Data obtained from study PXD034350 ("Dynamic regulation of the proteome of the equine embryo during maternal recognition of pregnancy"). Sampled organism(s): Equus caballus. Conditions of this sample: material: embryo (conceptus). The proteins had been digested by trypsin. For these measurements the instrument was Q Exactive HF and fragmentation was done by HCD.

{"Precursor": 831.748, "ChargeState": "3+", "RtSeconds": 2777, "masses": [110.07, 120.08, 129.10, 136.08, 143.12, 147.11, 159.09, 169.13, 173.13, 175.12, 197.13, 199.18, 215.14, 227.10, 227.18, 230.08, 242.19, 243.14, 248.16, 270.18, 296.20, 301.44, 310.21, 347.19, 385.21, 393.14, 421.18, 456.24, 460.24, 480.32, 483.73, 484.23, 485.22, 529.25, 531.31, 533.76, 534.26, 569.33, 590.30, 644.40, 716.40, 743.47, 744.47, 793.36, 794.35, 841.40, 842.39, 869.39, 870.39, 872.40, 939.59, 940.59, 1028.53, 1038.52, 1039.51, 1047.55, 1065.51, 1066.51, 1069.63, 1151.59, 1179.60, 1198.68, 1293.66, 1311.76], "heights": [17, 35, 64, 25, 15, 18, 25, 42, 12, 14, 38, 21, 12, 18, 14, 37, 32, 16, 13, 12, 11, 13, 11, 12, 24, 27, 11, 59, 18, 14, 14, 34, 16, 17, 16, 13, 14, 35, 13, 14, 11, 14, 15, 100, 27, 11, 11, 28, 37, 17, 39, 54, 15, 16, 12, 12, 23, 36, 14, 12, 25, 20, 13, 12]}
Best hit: [Carbamidomethyl]-VLDALFPC[Carbamidomethyl]VQGGTTAIPGAFGC[Carbamidomethyl]GK (low)
Identified fragments: 147.11 = y1, 421.18 = y4, 793.36 = y8, 1179.60 = y12, 590.30 = y12 2+, 270.18 = b2, 385.21 = b3, 456.24 = b4, 569.33 = b5, 716.40 = b6, 129.10 = a1, 242.19 = a2, 120.08 = imm F